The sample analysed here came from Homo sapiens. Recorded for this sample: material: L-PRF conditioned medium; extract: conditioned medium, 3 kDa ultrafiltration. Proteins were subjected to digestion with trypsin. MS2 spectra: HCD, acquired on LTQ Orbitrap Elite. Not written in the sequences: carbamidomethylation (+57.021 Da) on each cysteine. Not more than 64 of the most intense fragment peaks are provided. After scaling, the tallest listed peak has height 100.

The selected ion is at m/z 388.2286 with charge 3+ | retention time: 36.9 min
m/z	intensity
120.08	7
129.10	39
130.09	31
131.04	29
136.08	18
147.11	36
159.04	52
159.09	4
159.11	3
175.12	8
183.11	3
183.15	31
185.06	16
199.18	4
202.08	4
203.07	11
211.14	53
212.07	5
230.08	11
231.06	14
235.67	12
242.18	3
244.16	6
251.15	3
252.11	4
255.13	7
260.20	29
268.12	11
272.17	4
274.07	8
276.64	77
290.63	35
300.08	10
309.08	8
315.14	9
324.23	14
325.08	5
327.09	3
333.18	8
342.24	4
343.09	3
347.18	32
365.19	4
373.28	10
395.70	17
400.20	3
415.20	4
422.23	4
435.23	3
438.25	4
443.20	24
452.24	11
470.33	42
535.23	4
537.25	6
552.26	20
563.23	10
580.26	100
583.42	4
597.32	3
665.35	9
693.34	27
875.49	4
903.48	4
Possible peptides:
1. [+43.0058]-DRQHLPLIK - 0.70
Explained peaks: 147.11 [y(1)]; 260.20 [y(2)]; 373.28 [y(3)]; 470.33 [y(4)]; 235.67 [y(4)++]; 583.42 [y(5)]; 159.04 [b(1)]; 315.14 [b(2)]; 443.20 [b(3)]; 580.26 [b(4)]; 290.63 [b(4)++]; 693.34 [b(5)]; 347.18 [b(5)++]; 395.70 [b(6)++]; 903.48 [b(7)]; 452.24 [b(7)++]; 129.10 [y(1)-H2O]; 130.09 [y(1)-NH3]; 242.18 [y(2)-H2O]; 563.23 [b(4)-NH3]; 131.04 [a(1)]; 415.20 [a(3)]; 552.26 [a(4)]; 665.35 [a(5)]; 183.15 [LP-CO internal]; 211.14 [LP internal]; 251.15 [HL internal]; 324.23 [LPL internal]; 422.23 [RQH internal]